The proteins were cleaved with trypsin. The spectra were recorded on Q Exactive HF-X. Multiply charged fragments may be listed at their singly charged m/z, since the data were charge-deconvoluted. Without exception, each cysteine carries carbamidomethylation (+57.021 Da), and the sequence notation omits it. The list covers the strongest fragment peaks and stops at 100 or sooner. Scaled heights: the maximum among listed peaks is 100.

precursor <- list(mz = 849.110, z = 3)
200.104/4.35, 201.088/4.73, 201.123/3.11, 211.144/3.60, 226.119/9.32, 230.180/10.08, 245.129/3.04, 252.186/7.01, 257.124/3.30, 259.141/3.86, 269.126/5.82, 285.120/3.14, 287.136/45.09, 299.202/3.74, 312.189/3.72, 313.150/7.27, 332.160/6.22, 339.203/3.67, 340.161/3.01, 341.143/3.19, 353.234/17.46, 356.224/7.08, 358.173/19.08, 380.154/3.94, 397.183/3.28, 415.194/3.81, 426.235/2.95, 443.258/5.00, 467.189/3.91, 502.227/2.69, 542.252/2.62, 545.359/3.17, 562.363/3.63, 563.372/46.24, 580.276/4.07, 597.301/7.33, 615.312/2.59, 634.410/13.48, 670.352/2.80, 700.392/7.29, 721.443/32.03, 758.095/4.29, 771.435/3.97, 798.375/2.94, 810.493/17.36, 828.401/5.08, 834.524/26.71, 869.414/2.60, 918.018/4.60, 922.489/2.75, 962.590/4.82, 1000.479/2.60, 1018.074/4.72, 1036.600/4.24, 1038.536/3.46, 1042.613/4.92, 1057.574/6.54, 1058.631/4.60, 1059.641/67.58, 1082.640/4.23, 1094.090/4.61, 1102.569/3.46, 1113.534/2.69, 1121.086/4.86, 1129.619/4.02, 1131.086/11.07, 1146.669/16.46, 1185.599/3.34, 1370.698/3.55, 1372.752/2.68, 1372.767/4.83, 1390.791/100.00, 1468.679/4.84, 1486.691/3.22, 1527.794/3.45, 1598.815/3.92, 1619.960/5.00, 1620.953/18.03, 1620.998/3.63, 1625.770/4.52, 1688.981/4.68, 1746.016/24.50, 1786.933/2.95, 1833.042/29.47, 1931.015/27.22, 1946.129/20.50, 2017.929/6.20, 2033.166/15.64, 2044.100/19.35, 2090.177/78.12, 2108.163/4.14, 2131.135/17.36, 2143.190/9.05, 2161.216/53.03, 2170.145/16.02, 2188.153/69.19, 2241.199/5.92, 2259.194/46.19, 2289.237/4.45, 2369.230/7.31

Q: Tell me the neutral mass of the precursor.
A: With 1.00728 as the proton mass, (m/z − 1.00728) × 3 = 2544.308 Da.

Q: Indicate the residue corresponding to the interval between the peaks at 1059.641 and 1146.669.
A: The spacing comes out at 87.028. That corresponds to serine (S), residue mass 87.032.

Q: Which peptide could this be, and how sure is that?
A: TGQAGSLSGS[+79.9663]PK[+4.0251]PFSPQLSAPITTK[+4.0251] (98%)

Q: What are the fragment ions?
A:
m/z 200.104: int QA
m/z 201.123: int SL
m/z 211.144: int PI
m/z 226.119: int PQ
m/z 230.180: int PK[+4.0251]
m/z 245.129: int PF
m/z 252.186: y2
m/z 257.124: int GQA
m/z 259.141: a3
m/z 269.126: b3-H2O
m/z 287.136: b3
m/z 313.150: int SPQ
m/z 332.160: int PFS
m/z 339.203: int PQL
m/z 340.161: b4-H2O
m/z 341.143: b4-NH3
m/z 353.234: y3
m/z 358.173: b4
m/z 397.183: b5-H2O
m/z 415.194: b5
m/z 426.235: int SPQL
m/z 502.227: b6
m/z 545.359: y5-H2O
m/z 563.372: y5
m/z 597.301: b7-H2O
m/z 615.312: b7
m/z 634.410: y6
m/z 721.443: y7
m/z 810.493: y15^2
m/z 834.524: y8
m/z 922.489: y17^2
m/z 962.590: y9
m/z 1042.613: y10-NH3
m/z 1059.641: y10
m/z 1121.086: y22-H2O^2
m/z 1146.669: y11
m/z 1390.791: y13
m/z 1468.679: b15-H2O
m/z 1486.691: b15
m/z 1619.960: y15
m/z 1688.981: y16-H3PO4
m/z 1746.016: y17-H3PO4
m/z 1833.042: y18-H3PO4
m/z 1931.015: y18
m/z 1946.129: y19-H3PO4
m/z 2033.166: y20-H3PO4
m/z 2044.100: y19
m/z 2090.177: y21-H3PO4
m/z 2131.135: y20
m/z 2161.216: y22-H3PO4
m/z 2170.145: y21-H2O
m/z 2188.153: y21
m/z 2241.199: y22-H2O
m/z 2259.194: y22
m/z 2369.230: y23-H2O

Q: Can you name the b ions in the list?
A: b3, b4, b5, b6, b7 and b15.

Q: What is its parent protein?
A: MYND-type zinc finger-containing chromatin reader ZMYND8 (ZMYND8, Q9ULU4), residues 481 to 505.

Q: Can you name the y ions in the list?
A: y2, y3, y5, y6, y7, y8, y9, y10, y11, y13, y15, y17, y18, y19, y20, y21 and y22.

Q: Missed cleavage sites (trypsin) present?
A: Missed cleavages: none.